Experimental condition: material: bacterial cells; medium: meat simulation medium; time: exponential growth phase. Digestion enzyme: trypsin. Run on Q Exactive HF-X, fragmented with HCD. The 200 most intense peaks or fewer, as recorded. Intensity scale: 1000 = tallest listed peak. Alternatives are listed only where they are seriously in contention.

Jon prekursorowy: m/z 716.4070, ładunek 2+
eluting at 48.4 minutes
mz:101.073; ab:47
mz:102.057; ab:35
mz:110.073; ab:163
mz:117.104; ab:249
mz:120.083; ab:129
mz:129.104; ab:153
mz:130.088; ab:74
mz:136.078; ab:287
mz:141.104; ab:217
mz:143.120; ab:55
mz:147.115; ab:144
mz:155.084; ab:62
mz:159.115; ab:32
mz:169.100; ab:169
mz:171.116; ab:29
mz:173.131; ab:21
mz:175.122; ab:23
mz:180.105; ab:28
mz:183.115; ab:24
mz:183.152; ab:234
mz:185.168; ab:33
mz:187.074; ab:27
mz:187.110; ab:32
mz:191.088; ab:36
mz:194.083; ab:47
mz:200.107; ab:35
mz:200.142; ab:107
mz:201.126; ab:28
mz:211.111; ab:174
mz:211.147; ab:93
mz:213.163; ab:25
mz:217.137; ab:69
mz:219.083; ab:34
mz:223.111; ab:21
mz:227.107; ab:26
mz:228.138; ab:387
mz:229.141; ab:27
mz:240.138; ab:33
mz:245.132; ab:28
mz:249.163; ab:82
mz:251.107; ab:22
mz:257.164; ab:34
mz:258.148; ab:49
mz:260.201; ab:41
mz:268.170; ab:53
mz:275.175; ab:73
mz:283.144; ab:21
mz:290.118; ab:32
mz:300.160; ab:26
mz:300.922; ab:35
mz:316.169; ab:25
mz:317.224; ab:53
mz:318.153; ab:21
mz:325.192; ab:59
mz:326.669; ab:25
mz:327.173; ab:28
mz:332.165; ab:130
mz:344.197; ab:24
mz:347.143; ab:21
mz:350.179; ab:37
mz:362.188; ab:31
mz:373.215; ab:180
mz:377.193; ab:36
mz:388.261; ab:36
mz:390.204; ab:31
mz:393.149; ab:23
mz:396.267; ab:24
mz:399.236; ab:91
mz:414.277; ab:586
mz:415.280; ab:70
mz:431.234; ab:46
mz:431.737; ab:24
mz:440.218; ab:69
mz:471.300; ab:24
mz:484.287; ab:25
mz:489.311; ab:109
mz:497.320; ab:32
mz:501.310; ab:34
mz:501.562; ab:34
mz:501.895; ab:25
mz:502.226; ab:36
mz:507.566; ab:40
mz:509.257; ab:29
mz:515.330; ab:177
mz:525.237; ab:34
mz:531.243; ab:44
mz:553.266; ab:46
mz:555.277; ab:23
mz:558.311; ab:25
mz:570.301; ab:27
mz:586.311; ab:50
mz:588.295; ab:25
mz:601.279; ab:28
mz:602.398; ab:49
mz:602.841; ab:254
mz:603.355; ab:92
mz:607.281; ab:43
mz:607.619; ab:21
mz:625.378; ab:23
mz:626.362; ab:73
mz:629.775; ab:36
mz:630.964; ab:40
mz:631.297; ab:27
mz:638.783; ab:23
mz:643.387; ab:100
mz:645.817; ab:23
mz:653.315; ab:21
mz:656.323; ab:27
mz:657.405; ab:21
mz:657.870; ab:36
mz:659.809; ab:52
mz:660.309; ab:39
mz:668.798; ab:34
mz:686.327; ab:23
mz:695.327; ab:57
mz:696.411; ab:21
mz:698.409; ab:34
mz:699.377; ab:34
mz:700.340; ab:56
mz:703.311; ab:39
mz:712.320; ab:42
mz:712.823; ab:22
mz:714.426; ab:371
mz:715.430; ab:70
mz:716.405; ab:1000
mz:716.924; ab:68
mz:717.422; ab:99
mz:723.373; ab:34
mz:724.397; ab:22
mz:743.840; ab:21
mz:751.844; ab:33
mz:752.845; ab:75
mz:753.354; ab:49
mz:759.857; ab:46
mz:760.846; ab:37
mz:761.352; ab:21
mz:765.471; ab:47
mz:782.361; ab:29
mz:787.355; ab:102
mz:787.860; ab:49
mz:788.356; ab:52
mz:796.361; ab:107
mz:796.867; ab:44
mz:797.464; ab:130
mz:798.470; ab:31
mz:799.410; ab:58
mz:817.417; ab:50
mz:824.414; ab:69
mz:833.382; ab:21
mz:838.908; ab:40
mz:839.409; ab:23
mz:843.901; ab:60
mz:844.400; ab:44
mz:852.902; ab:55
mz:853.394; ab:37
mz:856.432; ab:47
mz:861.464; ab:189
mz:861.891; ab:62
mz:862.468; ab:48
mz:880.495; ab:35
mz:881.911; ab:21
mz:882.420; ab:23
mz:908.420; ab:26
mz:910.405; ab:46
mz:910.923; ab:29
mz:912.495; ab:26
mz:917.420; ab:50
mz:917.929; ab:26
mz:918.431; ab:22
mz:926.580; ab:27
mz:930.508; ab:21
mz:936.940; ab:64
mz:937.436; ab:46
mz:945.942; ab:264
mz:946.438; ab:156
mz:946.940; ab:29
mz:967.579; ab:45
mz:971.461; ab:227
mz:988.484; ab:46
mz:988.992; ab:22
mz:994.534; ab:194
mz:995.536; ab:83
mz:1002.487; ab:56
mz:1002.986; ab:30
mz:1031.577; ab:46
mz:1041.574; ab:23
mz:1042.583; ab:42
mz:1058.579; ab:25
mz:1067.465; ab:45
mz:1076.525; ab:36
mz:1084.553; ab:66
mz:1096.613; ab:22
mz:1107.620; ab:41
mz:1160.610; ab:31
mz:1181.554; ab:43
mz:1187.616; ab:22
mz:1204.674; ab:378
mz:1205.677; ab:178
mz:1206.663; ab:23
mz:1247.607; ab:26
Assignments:
- 147.115: y1
- 275.175: y2
- 388.261: y3
- 489.311: y4
- 602.398: y5
- 880.495: y7
- 994.534: y8
- 1107.620: y9
- 1204.674: y10
- 602.841: y10^2+
- 228.138: b2
- 325.192: b3
- 129.104: y1-18
- 130.088: y1-17
- 257.164: y2-18
- 258.148: y2-17
- 471.300: y4-18
- 657.870: y11-18^2+
- 211.111: b2-17
- 200.142: a2
- 716.405: precursor^2+
- 393.149: internal NDY
- 440.218: internal PIND
- 101.073: immonium Q
- 136.078: immonium Y
- 229.141: b2 isotope
- 995.536: y8 isotope
- 1205.677: y10 isotope
Possible identities:
1) VQPINDYITLQK - 0.99
Chemical formula: C65H106N16O20; Mass error: +15.7 ppm; Intensity explained: 30%; Bond coverage: 9 of 11; Protein match: Probable butyrate kinase (buk, A0A2X0QIZ3); Position in protein: 45-56; Organism: Brochothrix thermosphacta; Stretches of unproven order: V1-Q2, D6-Y7
Probable second peptide in the scan: APFGGGVHTPEMHADSLEGLM(ox)AQTPGLK (4+), giving b2 169.100, y2 260.201, b3 316.169, y3 317.224, y4 414.277, y5 515.330, b7 586.311, y6 643.387, y7 714.426, b8 723.373, b9 824.414, y8 861.464, y10 1031.577, y11 1160.610, b12 1181.554